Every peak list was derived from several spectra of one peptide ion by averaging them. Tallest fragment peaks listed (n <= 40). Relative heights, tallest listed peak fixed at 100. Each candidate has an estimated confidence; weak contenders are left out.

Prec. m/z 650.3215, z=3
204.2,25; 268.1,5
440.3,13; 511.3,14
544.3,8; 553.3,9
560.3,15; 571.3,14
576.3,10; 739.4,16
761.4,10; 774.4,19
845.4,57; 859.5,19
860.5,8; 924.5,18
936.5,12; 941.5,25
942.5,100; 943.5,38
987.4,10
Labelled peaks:
204.2	y2
440.3	b5-H2O
560.3	y5
571.3	b6
845.4	y8
924.5	y9-H2O
936.5	b9
942.5	y9
943.5	y9 M+1
Peptide matches: {"LN[Deamidated]SAAISDYAPN[Deamidated]GLQVEGK": 0.90}
Share of listed intensity explained: 66%
From protein: GTP cyclohydrolase 1 type 2 homolog (ybgI, P0AFP6)
Species: Escherichia coli

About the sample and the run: Derived from Escherichia coli. The spectra were recorded with HCD fragmentation. Fragment masses are of low resolution, good to about 0.5 m/z.